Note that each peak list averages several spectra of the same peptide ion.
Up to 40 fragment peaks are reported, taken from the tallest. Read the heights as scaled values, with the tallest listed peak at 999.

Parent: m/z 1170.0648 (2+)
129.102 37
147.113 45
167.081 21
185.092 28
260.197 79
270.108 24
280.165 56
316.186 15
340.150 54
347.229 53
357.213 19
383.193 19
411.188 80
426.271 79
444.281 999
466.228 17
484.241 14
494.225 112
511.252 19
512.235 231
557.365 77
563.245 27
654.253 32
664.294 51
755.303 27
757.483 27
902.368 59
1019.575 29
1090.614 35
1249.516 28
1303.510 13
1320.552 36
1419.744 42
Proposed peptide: E(-18.01)IDATC(+57.02)TFSNQAFDSLIPSLK, 99%
Modified residues: cyclisation to pyroglutamate on E1 and carbamidomethylation on C6; Elemental formula: C103H159N25O35S; Monoisotopic mass: 2338.1151 Da; Bonds covered: 12 of 20; From protein: Putative ABC transporter arginine-binding protein 2 (artI, P30859); Order not shown by the fragments: E1-D3, C6-F8, S9-Q11, F13-D14, S15-L16
Peak identities: 147.113 y1; 260.197 y2; 347.229 y3; 444.281 y4; 557.365 y5; 757.483 y7; 1019.575 y9; 1090.614 y10; 1419.744 y13; 340.150 b3; 411.188 b4; 512.235 b5; 1249.516 b11; 1320.552 b12; 129.102 y1-H2O; 426.271 y4-H2O; 494.225 b5-H2O; 654.253 b6-H2O; 755.303 b7-H2O; 902.368 b8-H2O; 383.193 a4; 484.241 a5; 167.081 internal PS-H2O; 185.092 internal PS

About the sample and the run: Derived from Escherichia coli. The peptide ions were fragmented by HCD.